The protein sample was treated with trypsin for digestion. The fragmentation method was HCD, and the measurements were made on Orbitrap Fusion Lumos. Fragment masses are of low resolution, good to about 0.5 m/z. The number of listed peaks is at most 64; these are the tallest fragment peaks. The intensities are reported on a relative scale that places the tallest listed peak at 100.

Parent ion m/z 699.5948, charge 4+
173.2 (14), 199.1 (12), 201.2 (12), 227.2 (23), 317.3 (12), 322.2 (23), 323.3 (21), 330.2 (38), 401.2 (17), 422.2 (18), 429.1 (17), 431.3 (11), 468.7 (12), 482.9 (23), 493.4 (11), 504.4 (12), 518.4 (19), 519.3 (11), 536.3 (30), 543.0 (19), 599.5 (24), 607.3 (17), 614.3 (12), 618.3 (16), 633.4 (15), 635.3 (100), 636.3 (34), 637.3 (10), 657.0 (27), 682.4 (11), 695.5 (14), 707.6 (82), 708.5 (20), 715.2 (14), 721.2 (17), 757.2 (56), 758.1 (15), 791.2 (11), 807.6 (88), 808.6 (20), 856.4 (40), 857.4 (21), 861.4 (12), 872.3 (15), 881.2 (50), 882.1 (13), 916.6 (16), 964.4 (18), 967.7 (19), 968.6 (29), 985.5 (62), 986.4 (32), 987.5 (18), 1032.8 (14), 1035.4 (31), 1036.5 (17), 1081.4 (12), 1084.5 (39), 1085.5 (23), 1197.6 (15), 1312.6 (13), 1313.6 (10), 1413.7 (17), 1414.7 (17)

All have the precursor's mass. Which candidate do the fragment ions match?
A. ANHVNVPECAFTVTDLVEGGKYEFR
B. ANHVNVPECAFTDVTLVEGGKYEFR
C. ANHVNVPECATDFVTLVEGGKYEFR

The peptide is ANHVNVPECAFTVTDLVEGGKYEFR (A).

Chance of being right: 99%
Fragment ions: y2 (322.2) | b4 (422.2) | b8^2 (431.3) | b9^2 (482.9) | y8^2 (493.4) | b10^2 (518.4) | b5 (536.3) | y9^2 (543.0) | y10^2 (599.5) | a6 (607.3) | y4 (614.3) | b6-17 (618.3) | b12-18^2 (633.4) | b6 (635.3) | b6 isotope (636.3) | y11^2 (657.0) | y12^2 (707.6) | y19^3 (721.2) | y13^2 (757.2) | y14^2 (807.6) | y7 (856.4) | y7 isotope (857.4) | b8 (861.4) | y15^2 (881.2) | y16^2 (916.6) | b9 (964.4) | y8 (985.5) | y8 isotope (986.4) | y18^2 (1032.8) | b10 (1035.4) | b10 isotope (1036.5) | y19^2 (1081.4) | y9 (1084.5) | y9 isotope (1085.5) | y10 (1197.6) | y11 (1312.6) | y11 isotope (1313.6) | y12 (1413.7) | y12 isotope (1414.7)